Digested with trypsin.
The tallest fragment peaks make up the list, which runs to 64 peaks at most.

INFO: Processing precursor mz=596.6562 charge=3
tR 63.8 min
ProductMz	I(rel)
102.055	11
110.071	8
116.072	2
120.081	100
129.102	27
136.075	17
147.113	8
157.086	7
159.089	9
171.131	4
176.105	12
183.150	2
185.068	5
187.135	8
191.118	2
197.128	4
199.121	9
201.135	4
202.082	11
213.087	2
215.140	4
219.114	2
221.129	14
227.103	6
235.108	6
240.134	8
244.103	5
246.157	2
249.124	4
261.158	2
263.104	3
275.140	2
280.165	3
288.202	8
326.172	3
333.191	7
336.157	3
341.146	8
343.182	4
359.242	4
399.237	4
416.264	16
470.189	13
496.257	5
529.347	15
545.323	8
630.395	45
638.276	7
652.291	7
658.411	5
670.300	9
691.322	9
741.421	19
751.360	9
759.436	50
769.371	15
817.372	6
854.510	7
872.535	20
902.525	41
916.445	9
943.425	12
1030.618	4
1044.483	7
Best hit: VPENESLFLETLQLR (99%)
Modifications: none | Error: +0.1 ppm | Intensity explained: 54% | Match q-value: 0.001
Matched peaks:
102.055: immonium E
120.081: immonium F
197.128: b2
215.140: internal TL
227.103: internal PE
261.158: internal LF
288.202: y2
326.172: b3
341.146: internal PEN
399.237: y3-17
416.264: y3
470.189: internal PENE
529.347: y4
630.395: y5
638.276: b6-18
741.421: y6-18
751.360: b7-18
759.436: y6
769.371: b7
854.510: y7-18
872.535: y7
916.445: b8